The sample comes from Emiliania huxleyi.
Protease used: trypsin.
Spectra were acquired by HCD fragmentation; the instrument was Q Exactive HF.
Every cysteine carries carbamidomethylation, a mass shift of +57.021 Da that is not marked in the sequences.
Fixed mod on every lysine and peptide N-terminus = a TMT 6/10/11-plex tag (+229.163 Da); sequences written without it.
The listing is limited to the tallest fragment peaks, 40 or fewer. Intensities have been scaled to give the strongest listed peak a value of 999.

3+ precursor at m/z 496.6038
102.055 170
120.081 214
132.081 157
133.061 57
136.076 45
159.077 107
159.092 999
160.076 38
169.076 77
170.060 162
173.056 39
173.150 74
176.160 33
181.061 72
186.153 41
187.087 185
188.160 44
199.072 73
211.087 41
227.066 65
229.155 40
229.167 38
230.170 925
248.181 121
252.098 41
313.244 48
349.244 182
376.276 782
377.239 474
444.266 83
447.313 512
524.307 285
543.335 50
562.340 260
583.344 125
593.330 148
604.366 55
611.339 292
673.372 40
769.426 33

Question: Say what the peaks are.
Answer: [(159.09, "immonium W"), (230.17, "whole tag"), (376.28, "y1"), (447.31, "y2"), (377.24, "b1"), (611.34, "b3"), (524.31, "b2"), (562.34, "y3"), (120.08, "immonium F"), (349.24, "a1"), (102.06, "immonium E"), (593.33, "b3-H2O"), (583.34, "a3"), (673.37, "y4-H2O")]

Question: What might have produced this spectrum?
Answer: FFSWEDAK, probability 0.99